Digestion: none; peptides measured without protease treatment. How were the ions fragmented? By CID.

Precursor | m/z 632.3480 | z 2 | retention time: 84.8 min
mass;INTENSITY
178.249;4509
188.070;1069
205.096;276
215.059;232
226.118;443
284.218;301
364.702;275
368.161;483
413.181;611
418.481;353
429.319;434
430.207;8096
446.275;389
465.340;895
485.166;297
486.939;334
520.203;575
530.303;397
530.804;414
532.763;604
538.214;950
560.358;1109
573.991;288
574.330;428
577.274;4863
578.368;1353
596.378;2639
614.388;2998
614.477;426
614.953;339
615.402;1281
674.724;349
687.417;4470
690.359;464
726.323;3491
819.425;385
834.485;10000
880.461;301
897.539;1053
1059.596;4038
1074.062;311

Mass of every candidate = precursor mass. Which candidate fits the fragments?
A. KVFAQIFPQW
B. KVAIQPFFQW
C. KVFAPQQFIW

A, sequence KVFAQIFPQW. Matched b and y ions: 10 for A, 3 for B and 4 for C.

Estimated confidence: secure, 99%
Assignments:
y1 205.096
internal PQ 226.118
y3-NH3 413.181
y3 430.207
b4 446.275
b9++ 530.303
b9++ iso1 530.804
b5 574.330
y4 577.274
b6 687.417
y5 690.359
b7 834.485
b9 1059.596